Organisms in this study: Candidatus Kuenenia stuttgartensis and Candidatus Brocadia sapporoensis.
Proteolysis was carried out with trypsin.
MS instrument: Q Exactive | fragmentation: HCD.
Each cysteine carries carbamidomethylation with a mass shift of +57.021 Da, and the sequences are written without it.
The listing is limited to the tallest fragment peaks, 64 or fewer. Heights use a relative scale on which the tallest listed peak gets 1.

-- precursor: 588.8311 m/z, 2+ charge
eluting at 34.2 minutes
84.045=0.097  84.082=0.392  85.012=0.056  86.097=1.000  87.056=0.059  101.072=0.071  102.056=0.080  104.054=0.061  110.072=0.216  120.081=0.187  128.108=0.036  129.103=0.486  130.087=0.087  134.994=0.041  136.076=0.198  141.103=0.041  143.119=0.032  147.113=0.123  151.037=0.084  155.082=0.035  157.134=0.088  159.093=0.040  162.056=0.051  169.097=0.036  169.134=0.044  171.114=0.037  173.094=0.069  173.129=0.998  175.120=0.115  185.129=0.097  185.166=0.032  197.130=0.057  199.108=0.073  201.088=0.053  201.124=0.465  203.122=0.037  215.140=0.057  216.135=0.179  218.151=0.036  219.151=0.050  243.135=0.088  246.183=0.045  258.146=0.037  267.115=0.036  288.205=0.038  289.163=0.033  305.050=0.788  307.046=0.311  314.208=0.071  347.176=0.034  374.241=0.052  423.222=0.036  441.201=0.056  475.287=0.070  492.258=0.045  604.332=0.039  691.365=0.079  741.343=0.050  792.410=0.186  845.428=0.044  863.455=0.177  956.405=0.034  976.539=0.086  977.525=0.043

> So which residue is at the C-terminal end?
Lysine, i.e. K.

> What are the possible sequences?
SIIATSETGAVK (confident, 99%)

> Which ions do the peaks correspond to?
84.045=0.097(imm(E-H2O))  84.082=0.392(imm(K-NH3))  85.012=0.056(?)  86.097=1.000(imm(L/I))  87.056=0.059(?)  101.072=0.071(?)  102.056=0.080(imm(E))  104.054=0.061(?)  110.072=0.216(?)  120.081=0.187(?)  128.108=0.036(?)  129.103=0.486(y(1)-H2O)  130.087=0.087(y(1)-NH3)  134.994=0.041(?)  136.076=0.198(?)  141.103=0.041(?)  143.119=0.032(internal-AV-CO)  147.113=0.123(y(1))  151.037=0.084(?)  155.082=0.035(internal-AT-H2O)  157.134=0.088(internal-IA-CO)  159.093=0.040(?)  162.056=0.051(?)  169.097=0.036(?)  169.134=0.044(?)  171.114=0.037(internal-AV)  173.094=0.069(internal-AT)  173.129=0.998(a(2))  175.120=0.115(?)  185.129=0.097(internal-IA)  185.166=0.032(?)  197.130=0.057(?)  199.108=0.073(?)  201.088=0.053(?)  201.124=0.465(b(2))  203.122=0.037(?)  215.140=0.057(?)  216.135=0.179(?)  218.151=0.036(?)  219.151=0.050(?)  243.135=0.088(?)  246.183=0.045(y(2))  258.146=0.037(?)  267.115=0.036(?)  288.205=0.038(?)  289.163=0.033(?)  305.050=0.788(?)  307.046=0.311(?)  314.208=0.071(b(3))  347.176=0.034(?)  374.241=0.052(y(4))  423.222=0.036(y(9)-H2O++)  441.201=0.056(?)  475.287=0.070(y(5))  492.258=0.045(?)  604.332=0.039(y(6))  691.365=0.079(y(7))  741.343=0.050(?)  792.410=0.186(y(8))  845.428=0.044(?)  863.455=0.177(y(9))  956.405=0.034(?)  976.539=0.086(y(10))  977.525=0.043(?)

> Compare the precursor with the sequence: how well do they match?
The computed m/z is 588.8272; the error is therefore +6.7 ppm.

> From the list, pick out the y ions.
y1, y2, y4, y5, y6, y7, y8, y9 and y10.

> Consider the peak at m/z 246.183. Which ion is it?
At m/z 246.183: y(2), corresponding to the last 2 residues (VK), charge 1+.

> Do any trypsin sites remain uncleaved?
It has none.